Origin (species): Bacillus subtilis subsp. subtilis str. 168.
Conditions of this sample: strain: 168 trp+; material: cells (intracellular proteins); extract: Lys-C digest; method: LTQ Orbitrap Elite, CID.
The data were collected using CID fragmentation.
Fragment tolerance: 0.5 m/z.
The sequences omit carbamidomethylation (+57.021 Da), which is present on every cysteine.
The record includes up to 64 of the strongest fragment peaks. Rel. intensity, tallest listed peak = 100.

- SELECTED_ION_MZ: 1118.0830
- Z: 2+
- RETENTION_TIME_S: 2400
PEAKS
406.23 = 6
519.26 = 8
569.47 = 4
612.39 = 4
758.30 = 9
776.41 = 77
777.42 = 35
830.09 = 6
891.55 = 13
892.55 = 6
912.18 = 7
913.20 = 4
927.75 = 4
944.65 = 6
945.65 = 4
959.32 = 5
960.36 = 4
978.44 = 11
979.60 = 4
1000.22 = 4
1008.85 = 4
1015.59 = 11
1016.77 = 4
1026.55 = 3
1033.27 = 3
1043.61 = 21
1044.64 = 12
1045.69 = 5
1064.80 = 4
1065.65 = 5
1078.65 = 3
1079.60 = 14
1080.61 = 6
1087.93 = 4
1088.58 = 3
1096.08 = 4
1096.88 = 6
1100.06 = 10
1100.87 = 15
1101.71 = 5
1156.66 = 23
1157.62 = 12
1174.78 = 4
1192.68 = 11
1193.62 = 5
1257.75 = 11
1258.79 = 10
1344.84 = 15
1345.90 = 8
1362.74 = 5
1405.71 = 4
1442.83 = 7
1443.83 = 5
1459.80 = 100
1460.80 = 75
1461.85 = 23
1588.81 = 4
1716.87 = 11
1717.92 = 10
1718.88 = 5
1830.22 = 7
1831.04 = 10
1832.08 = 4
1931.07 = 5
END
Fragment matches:
* 406.23 = y4
* 519.26 = y5
* 776.41 = y8
* 891.55 = y9
* 978.44 = y10
* 1079.60 = y11
* 1192.68 = y12
* 1405.71 = y14
* 912.18 = y17(2+)
* 1033.27 = y19(2+)
* 569.47 = b5
* 944.65 = b8
* 1043.61 = b9
* 1156.66 = b10
* 1257.75 = b11
* 1344.84 = b12
* 1459.80 = b13
* 1716.87 = b16
* 1931.07 = b18
* 1174.78 = y12-18
* 1026.55 = b9-17
* 1442.83 = b13-17
* 1015.59 = a9
* 777.42 = y8 iso1
* 892.55 = y9 iso1
* 945.65 = b8 iso1
* 979.60 = y10 iso1
* 1044.64 = b9 iso1
* 1080.61 = y11 iso1
* 1157.62 = b10 iso1
* 1193.62 = y12 iso1
* 1258.79 = b11 iso1
* 1345.90 = b12 iso1
* 1443.83 = b13-17 iso1
* 1460.80 = b13 iso1
* 1717.92 = b16 iso1
Sequence: AVIERFNNVLTSN(+0.98)GAEITGTK
Confidence in the match: confident, 99%
Alternatives: none in contention
Precursor error: -1.3 ppm | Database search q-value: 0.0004 | Protein match: Small ribosomal subunit protein bS6 (rpsF, P21468) | Precursor neutral mass: 2234.151 Da | Order not shown by the fragments: A1-V2, I3-E4, F6-N7, G14-E16, G19-K21